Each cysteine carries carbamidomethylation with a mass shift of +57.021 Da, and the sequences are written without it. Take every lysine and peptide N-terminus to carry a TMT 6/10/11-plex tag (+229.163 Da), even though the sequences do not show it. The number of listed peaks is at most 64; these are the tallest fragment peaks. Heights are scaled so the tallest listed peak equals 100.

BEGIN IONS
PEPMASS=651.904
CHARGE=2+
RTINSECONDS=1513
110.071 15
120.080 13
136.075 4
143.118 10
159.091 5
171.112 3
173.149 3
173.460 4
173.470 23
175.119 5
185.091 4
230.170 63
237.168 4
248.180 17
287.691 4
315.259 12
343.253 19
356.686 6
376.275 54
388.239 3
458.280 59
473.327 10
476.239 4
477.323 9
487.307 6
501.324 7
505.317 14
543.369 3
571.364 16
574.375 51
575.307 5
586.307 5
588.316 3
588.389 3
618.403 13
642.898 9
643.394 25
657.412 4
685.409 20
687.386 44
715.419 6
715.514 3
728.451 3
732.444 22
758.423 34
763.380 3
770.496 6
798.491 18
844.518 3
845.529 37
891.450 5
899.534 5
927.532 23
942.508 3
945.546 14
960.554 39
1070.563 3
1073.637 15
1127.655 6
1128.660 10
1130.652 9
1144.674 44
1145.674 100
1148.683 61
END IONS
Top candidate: LDLNLEK
ID confidence: 99%
Other candidates: none
Monoisotopic mass: 1301.7960 Da
Source protein: DUF1640 domain-containing protein (CTHT_0072940, G0SHP9)
Position in protein: 167-173
Organism: Chaetomium thermophilum
Measured neutral mass: 1301.793 Da
Assignments: intact tag at 230.170, a(1) at 315.259, b(1) at 343.253, y(1) at 376.275, b(2) at 458.280, y(2)-H2O at 487.307, y(2) at 505.317, a(3) at 543.369, b(3) at 571.364, y(3) at 618.403, parent-H2O²⁺ at 642.898, parent-NH3²⁺ at 643.394, a(4) at 657.412, b(4) at 685.409, y(4)-NH3 at 715.419, y(4) at 732.444, a(5) at 770.496, b(5) at 798.491, y(5) at 845.529, a(6) at 899.534, b(6) at 927.532, y(6) at 960.554

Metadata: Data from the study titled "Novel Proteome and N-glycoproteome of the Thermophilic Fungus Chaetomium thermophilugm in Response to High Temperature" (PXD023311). The analysed material came from Thermochaetoides thermophila. Experimental condition: strain: CGMCC 3.17990; material: mycelium; medium: CCM medium; time: 3 days growth; temperature: 30, 50 and 55 °C mixed in one TMT set; fraction: 3. The enzyme used for digestion was trypsin. Precursors were fragmented using HCD; instrument: Q Exactive Plus.